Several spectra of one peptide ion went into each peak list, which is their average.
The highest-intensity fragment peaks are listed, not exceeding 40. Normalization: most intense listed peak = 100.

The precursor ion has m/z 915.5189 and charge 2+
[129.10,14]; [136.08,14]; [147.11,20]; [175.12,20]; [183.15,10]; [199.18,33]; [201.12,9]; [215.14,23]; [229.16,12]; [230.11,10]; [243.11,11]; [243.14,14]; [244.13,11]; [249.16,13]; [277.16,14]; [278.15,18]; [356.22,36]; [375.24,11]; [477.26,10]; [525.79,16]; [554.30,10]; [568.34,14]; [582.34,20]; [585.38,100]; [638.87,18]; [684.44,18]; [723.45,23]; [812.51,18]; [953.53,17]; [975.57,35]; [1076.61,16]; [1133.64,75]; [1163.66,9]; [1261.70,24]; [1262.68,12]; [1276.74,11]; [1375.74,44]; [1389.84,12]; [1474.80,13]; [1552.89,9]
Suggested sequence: IQRQIAENPILLYMK (very high, 99%)
Modified residues: none; Elemental formula: C83H140N22O22S; Matched intensity: 24%; Species: Escherichia coli
Peak annotations: 129.10 -> y1-18 | 136.08 -> Imm-Y | 147.11 -> y1 | 278.15 -> y2 | 477.26 -> b8(2+) | 525.79 -> b9(2+) | 554.30 -> y4 | 582.34 -> b10(2+) | 638.87 -> b11(2+) | 953.53 -> b8 | 1163.66 -> b10 | 1276.74 -> b11 | 1389.84 -> b12 | 1552.89 -> b13

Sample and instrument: The sample was obtained from Escherichia coli. Acquired with HCD fragmentation.